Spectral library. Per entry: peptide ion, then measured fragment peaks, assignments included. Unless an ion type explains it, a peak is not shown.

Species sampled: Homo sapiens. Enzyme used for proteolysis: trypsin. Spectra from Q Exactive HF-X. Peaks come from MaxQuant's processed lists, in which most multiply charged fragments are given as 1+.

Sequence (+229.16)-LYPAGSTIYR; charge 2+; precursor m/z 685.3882
112.087 / 3.1% "Imm-R-NH3"
136.076 / 17.1% "Imm-Y"
141.102 / 2.8% "internal PA-CO"
158.093 / 6.4% "y1-NH3"
169.097 / 3.6% "internal PA"
175.119 / 34.5% "y1"
226.119 / 5.2% "internal PAG"
230.171 / 100.0% "cleaved tag"
313.151 / 4.7% "internal PAGS"
315.260 / 39.7% "a1"
321.156 / 15.3% "y2-NH3"
338.183 / 6.0% "y2"
343.255 / 65.2% "b1"
414.199 / 4.5% "internal PAGST"
434.240 / 2.3% "y3-NH3"
451.268 / 3.6% "y3"
478.323 / 13.4% "a2"
506.318 / 39.8% "b2"
527.283 / 5.3% "internal PAGSTI"
552.314 / 2.4% "y4"
603.371 / 5.6% "b3"
674.408 / 9.1% "b4"
696.368 / 5.8% "y6"
731.430 / 10.0% "b5"
767.406 / 6.1% "y7"
800.451 / 4.4% "b6-H2O"
818.461 / 8.5% "b6"
847.434 / 9.2% "y8-NH3"
864.459 / 24.7% "y8"
901.498 / 3.0% "b7-H2O"
919.510 / 6.9% "b7"
1010.504 / 4.9% "y9-NH3"
1032.594 / 4.0% "b8"
Match confidence: 99%

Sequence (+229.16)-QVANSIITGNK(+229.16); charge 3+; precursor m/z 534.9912
159.076 / 3.4% "internal TG"
187.144 / 3.7% "internal IT-CO"
215.139 / 5.1% "internal IT"
230.170 / 81.2% "cleaved tag"
358.229 / 26.9% "b1"
376.276 / 47.7% "y1"
429.302 / 3.5% "a2"
457.297 / 34.5% "b2"
473.292 / 4.8% "y2-NH3"
490.319 / 24.9% "y2"
528.335 / 40.4% "b3"
547.340 / 62.9% "y3"
614.386 / 3.3% "a4"
631.364 / 3.0% "y4-NH3"
642.378 / 53.9% "b4"
648.389 / 62.6% "y4"
701.415 / 16.0% "a5"
711.400 / 58.7% "b5-H2O"
729.410 / 100.0% "b5"
761.473 / 24.4% "y5"
814.499 / 8.8% "a6"
824.484 / 8.2% "b6-H2O"
842.495 / 23.1% "b6"
Match confidence: 99%

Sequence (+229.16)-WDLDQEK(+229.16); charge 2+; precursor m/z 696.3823
101.071 / 2.8% "Imm-Q"
159.092 / 2.2% "Imm-W"
230.170 / 100.0% "cleaved tag"
376.276 / 39.3% "y1"
388.255 / 8.1% "a1"
416.250 / 10.1% "b1"
505.318 / 8.7% "y2"
531.277 / 34.0% "b2"
616.348 / 5.3% "y3-NH3"
633.377 / 22.7% "y3"
644.360 / 4.9% "b3"
748.404 / 7.2% "y4"
759.388 / 29.5% "b4"
861.489 / 11.3% "y5"
887.447 / 5.5% "b5"
976.516 / 10.2% "y6"
1016.491 / 6.6% "b6"
1391.758 / 97.3% "parent"
Match confidence: 99%